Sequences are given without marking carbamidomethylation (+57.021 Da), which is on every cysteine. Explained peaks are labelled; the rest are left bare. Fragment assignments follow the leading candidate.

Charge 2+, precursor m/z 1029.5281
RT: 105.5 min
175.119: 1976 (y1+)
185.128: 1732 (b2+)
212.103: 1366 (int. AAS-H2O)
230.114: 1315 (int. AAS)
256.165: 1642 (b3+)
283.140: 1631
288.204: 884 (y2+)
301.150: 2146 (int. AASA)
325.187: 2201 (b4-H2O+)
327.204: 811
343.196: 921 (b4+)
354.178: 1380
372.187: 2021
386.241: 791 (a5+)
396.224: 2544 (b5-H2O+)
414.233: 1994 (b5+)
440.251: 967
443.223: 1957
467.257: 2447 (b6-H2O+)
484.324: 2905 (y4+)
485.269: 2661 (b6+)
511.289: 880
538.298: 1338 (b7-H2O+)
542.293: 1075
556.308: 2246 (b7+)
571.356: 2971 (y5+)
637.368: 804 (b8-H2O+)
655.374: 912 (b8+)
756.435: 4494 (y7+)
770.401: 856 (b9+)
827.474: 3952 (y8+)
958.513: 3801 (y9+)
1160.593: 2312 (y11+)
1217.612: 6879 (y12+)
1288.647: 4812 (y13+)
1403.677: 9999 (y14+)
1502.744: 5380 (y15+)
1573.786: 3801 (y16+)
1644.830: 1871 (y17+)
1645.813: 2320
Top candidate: LAASAAAVDAGMAMAGQSPVLR 0.99
Mods: none | Formula: C86H148N26O28S2 | Organism: Homo sapiens | Measured neutral mass: 2057.042 Da | Residues whose order the peaks leave open: L1-A2, M12-A13, G16-Q17, P19-V20

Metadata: The sample was prepared from Homo sapiens. Experimental condition: material: cultured cells; method: SILAC triplex (light, medium, heavy), Q Exactive HCD DDA; mixed cell types: embryonic stem cells, embryonic stem cell-derived MSC, bone marrow-derived MSC; extract: nuclear protein fraction; fraction: 5. MS/MS fragmentation: HCD.